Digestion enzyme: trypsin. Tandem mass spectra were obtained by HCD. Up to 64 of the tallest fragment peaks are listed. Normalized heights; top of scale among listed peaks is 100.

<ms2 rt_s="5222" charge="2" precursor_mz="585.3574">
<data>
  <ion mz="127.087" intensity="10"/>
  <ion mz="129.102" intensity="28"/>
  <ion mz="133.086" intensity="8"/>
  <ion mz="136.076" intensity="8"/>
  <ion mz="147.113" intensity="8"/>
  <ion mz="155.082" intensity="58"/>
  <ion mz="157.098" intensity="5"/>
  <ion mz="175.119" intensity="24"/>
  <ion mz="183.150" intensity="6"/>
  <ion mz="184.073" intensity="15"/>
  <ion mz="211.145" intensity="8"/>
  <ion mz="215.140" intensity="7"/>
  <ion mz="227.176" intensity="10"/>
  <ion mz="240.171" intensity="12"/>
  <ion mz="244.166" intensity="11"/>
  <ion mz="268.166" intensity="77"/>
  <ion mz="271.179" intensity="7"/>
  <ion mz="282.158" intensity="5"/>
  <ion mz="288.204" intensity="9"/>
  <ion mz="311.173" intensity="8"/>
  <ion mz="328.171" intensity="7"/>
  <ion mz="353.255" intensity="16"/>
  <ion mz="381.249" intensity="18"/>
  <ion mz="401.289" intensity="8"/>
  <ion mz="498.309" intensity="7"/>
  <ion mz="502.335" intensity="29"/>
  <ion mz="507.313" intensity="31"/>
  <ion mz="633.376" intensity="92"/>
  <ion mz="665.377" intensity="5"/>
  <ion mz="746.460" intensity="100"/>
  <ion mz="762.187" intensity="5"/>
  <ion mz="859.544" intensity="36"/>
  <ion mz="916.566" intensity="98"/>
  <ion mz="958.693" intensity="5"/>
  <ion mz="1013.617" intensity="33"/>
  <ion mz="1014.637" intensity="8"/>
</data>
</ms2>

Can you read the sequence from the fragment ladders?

For precursor m/z 585.3574 and charge 2+: neutral mass 1168.700 Da.

We read the y series from the C-terminus, starting from water plus a proton (19.018):
y1 175.119: +156.101 = R
y2 288.204: +113.085 = L/I
y3 401.289: +113.085 = L/I
y4 502.335: +101.046 = T
y5 633.376: +131.041 = M
y6 746.460: +113.084 = L/I
y7 859.544: +113.084 = L/I
y8 916.566: +57.022 = G
y9 1013.617: +97.051 = P
Between the last y ion and the whole peptide (MH+): 156.09 = a gap consistent with R, or G + V

Start at 1.007 (a proton) and follow the b series from the N-terminus:
b 157.098: +156.091 = a gap consistent with R, or G + V
b 311.173: +154.075 = a gap consistent with G + P

Together the steps give {156.091}PGLLMTLLR, with each open stretch written as its mass. I and L are not distinguished.

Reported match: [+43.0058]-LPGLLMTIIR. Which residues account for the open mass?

The gap of 156.091 is [+43.0058]-L, calculated 156.090.
The whole peptide comes to 1168.700 Da, against 1168.700 measured.

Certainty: 0.99
What each peak is:
- int. PG-28, 127.087
- a1, 129.102
- int. PG, 155.082
- b1, 157.098
- y1, 175.119
- int. TI, 215.140
- int. LL, 227.176
- int. PGL, 268.166
- y2-17, 271.179
- y2, 288.204
- b3, 311.173
- int. PGLL, 381.249
- y3, 401.289
- y9-18^2, 498.309
- y4, 502.335
- y9^2, 507.313
- y5, 633.376
- y6, 746.460
- y7, 859.544
- y8, 916.566
- y9, 1013.617